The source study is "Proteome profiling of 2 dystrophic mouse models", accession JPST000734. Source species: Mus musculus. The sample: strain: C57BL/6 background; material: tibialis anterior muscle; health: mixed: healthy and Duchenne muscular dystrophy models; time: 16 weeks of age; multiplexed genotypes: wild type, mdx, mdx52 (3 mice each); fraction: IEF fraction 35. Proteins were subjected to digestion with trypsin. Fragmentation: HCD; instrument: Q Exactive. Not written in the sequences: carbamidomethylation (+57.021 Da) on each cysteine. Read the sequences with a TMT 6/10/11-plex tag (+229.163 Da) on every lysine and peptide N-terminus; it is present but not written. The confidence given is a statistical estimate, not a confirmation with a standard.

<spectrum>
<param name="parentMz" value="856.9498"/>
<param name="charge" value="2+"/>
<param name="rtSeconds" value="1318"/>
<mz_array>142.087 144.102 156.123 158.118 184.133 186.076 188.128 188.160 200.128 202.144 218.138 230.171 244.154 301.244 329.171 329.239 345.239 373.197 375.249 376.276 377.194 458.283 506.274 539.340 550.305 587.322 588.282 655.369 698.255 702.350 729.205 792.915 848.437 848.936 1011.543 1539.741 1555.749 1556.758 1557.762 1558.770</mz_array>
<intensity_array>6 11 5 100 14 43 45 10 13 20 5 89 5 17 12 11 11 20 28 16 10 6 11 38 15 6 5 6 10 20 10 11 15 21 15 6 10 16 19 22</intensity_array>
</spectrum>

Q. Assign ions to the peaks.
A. y1 +K (376.28), y2 +Y (539.34), y6 (1011.54), y6^2+ (506.27), b1 +V (329.24), b2 +E (458.28), b3 +E (587.32), b4 +D (702.35), a1 (301.24), parent-NH3^2+ (848.44), tag ion (230.17), parent-NH3^2+ iso1 (848.94)

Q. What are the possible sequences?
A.
1) VEEDSNRDYK - 99%